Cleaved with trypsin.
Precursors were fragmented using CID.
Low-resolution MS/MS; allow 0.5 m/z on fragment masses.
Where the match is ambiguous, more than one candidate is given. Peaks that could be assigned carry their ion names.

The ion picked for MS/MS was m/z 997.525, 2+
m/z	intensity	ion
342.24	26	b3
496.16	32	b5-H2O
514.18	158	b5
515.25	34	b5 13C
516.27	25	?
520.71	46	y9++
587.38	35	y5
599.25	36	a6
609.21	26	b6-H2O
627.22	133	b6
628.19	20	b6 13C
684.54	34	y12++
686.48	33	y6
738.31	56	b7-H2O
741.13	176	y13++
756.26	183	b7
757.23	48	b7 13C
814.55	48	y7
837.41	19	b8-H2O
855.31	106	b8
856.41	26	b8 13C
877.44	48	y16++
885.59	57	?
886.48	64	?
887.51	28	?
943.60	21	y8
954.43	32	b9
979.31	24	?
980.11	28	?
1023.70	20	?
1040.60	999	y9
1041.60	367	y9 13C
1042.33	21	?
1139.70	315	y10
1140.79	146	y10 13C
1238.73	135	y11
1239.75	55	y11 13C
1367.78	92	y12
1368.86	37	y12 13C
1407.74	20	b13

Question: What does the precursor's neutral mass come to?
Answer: Using (m/z − 1.00728) × 2, the mass is 1993.035 Da.

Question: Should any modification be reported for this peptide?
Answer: Yes. What should be reported: cyclisation to pyroglutamate on the N-terminus.

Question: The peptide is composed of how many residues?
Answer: 18 residues long.

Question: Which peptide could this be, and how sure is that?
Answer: (pyro)-QETGDIEVVPEKVEILGR
Confidence in the match: confident, 99%

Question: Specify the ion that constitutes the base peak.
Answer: The peak at m/z 1040.60 belongs to y9, i.e. the last 9 residues (PEKVEILGR), charge 1+.

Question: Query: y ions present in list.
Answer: y5, y6, y7, y8, y9, y10, y11, y12, y13 and y16.